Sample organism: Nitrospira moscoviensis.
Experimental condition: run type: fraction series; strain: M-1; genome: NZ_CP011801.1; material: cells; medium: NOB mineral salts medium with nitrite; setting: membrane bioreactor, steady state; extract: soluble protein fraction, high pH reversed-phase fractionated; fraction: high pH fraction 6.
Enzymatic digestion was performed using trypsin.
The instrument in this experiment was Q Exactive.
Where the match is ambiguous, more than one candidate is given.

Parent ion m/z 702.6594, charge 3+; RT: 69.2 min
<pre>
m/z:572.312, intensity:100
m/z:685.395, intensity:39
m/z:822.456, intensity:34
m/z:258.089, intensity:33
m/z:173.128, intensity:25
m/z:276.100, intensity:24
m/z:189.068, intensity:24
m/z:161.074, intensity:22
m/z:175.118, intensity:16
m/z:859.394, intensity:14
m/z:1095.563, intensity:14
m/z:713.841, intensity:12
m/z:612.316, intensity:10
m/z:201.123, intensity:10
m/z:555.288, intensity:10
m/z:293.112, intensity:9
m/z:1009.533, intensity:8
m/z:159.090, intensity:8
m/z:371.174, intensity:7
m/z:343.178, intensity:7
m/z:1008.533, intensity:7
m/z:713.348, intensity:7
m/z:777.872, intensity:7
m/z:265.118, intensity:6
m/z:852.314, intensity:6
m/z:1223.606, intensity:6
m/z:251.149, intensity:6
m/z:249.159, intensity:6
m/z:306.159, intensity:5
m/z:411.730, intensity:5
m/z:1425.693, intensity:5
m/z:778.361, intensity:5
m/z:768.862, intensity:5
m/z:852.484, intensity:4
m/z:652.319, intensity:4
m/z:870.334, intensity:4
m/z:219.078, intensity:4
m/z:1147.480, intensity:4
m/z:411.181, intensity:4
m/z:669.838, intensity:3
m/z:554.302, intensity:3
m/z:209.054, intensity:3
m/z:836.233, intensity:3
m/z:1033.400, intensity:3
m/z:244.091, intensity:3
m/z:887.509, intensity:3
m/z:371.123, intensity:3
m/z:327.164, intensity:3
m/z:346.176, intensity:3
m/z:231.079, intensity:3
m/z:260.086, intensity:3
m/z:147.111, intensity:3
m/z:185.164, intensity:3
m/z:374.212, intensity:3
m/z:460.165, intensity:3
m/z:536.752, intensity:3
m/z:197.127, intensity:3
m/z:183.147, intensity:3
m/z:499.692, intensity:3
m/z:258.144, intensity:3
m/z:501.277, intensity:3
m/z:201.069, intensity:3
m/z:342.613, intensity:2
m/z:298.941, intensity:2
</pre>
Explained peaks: y1 +R 175.118, y3 +QA 374.212, y5 +PT 572.312, y6 +L 685.395, y7 +H 822.456, y7++ 411.730, y8 +W 1008.533, y9 +S 1095.563, y11++ +GA 612.316, y13 +SD 1425.693, y13++ 713.348, y14++ +E 777.872, y15++ +Y 859.394, b2 +GM 189.068, b3 +S 276.100, y5-H2O 554.302, y5-NH3 555.288, y14-H2O++ 768.862, b3-H2O 258.089, b4-H2O 371.174, a2 161.074, internal SL-CO 173.128, internal MS-H2O 201.069, internal SL 201.123, internal MS 219.078, internal DGA 244.091, internal HL 251.149, internal SDG 260.086, internal YE-CO 265.118, internal YE 293.112, internal PTQ 327.164, Imm-W 159.090, y8 iso1 1009.533
Rank 1: GMSLYESDGASWHLPTQAR, probability 99%
Chemical formula: C91H136N26O30S; Monoisotopic mass: 2104.9636 Da; Share of listed intensity explained: 80%; Cleavages seen: 13 of 18; Species: Nitrospira moscoviensis; Precursor neutral mass: 2104.956 Da